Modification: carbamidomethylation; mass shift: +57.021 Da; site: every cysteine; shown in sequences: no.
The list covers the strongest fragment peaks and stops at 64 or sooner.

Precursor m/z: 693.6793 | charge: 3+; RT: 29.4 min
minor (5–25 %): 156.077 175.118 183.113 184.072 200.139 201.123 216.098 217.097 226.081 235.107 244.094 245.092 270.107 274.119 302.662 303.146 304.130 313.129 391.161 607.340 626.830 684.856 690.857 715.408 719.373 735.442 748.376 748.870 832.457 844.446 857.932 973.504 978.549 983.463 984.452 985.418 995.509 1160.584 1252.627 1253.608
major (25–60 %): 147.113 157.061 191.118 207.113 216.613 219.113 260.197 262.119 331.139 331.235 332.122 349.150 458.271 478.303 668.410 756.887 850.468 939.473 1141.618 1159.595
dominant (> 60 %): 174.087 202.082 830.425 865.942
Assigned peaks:
m/z 147.11: y1+ +K
m/z 260.20: y2+ +L
m/z 331.24: y3+ +A
m/z 478.30: y4+ +F
m/z 607.34: y5+ +E
m/z 735.44: y6+ +K
m/z 850.47: y7+ +D
m/z 978.55: y8+ +K
m/z 1141.62: y9+ +Y
m/z 756.89: y12++ +NEQ
m/z 830.43: y13++ +F
m/z 865.94: y14++ +A
m/z 939.47: y15++ +F
m/z 202.08: b2+ +NS
m/z 349.15: b3+ +F
m/z 832.46: y7-H2O+
m/z 626.83: y10-NH3++
m/z 690.86: y11-H2O++
m/z 748.38: y12-NH3++
m/z 184.07: b2-H2O+
m/z 331.14: b3-H2O+
m/z 332.12: b3-NH3+
m/z 174.09: a2+
m/z 191.12: int FA-CO
m/z 207.11: int SF-CO
m/z 216.10: int NE-CO
m/z 217.10: int SF-H2O
m/z 219.11: int FA
m/z 226.08: int NE-H2O
m/z 235.11: int SF
m/z 244.09: int NE
m/z 262.12: int FN
m/z 391.16: int FNE
Peptide call: NSFAFNEQYKDKEFALK - 99%
Molecular formula: C96H139N23O29 | Precursor mass error: +2.5 ppm | Bond coverage: 13 of 16 | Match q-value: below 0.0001 | Protein: Inorganic pyrophosphatase (EmuJ_000487400, A0A068Y611) | Location: 202-218 | Observed mass: 2078.016 Da

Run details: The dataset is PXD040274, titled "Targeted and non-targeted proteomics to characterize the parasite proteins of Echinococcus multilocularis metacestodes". The sample comes from Echinococcus multilocularis. Recorded for this sample: material: metacestode vesicle tissue; method: nanoLC C18, Q Exactive, data-dependent label-free. Enzyme: trypsin. The method of fragmentation was HCD.